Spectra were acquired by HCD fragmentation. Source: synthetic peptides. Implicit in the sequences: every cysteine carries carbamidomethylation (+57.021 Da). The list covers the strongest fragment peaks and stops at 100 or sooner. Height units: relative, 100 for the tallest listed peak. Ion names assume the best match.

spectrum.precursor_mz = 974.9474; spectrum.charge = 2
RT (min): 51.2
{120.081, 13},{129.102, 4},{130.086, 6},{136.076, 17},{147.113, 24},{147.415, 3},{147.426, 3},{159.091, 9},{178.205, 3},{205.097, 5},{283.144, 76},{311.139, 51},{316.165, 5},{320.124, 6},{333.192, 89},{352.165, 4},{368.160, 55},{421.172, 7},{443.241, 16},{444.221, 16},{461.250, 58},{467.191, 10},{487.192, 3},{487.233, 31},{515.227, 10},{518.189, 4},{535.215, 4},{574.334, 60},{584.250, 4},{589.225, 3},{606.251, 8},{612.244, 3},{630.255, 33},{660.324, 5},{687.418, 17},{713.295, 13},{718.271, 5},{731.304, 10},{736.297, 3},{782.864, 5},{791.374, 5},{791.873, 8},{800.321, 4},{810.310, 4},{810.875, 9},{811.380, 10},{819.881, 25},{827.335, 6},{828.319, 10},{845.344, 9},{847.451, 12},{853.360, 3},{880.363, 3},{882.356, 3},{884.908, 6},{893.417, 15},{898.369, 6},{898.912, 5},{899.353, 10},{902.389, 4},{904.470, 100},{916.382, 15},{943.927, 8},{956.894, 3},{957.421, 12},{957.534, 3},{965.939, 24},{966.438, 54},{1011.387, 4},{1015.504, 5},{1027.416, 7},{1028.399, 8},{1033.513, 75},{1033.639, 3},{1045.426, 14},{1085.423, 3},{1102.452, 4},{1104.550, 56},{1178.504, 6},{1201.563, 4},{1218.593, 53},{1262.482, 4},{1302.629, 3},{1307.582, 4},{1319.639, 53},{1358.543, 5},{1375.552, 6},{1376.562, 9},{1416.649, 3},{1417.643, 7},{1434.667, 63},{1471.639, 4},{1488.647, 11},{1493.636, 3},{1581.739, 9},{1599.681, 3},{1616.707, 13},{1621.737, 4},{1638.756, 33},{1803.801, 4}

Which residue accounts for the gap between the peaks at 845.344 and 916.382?
The spacing of 71.038 matches alanine (A), whose residue mass is 71.037.

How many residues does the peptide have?
16 amino acid residues.

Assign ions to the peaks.
imm F 120.08, y1-18 129.10, y1-17 130.09, imm Y 136.08, y1 147.11, imm W 159.09, internal FG 205.10, a2 283.14, b2 311.14, y2-17 316.17, internal GFD 320.12, y2 333.19, internal FGF 352.17, b3 368.16, internal GFDT 421.17, y3-18 443.24, y3-17 444.22, y3 461.25, internal FGFD 467.19, a4 487.23, b4 515.23, y4 574.33, b5-18 612.24, b5 630.26, y11^2 660.32, y5 687.42, b6-18 713.30, b6 731.30, y13-17^2 782.86, y13^2 791.37, y13^2 iso1 791.87, y14-18^2 810.88, y14-18^2 iso1 811.38, y14^2 819.88, b7-18 827.34, b7-17 828.32, b7 845.34, y6 847.45, y15-17^2 884.91, y15^2 893.42, b8-18 898.37, b8-17 899.35, y7 904.47, b8 916.38, precursor-18^2 965.94, precursor-17^2 966.44, y8-18 1015.50, b9-18 1027.42, b9-17 1028.40, y8 1033.51, b9 1045.43, b10-17 1085.42, b10 1102.45, y9 1104.55, y10-17 1201.56, y10 1218.59, b11 1262.48, y11 1319.64, b12-17 1358.54, b12 1375.55, y12-18 1416.65, y12-17 1417.64, y12 1434.67, b13 1488.65, y13 1581.74, b14-17 1599.68, b14 1616.71, y14-17 1621.74, y14 1638.76

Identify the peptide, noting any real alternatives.
YFGFDTNAEGCILQWK, 0.99

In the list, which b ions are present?
b2, b3, b4, b5, b6, b7, b8, b9, b10, b11, b12, b13 and b14.

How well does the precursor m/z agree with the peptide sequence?
Referenced to the computed m/z of 974.9485, the error is -1.2 ppm.

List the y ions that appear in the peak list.
y1, y2, y3, y4, y5, y6, y7, y8, y9, y10, y11, y12, y13, y14 and y15.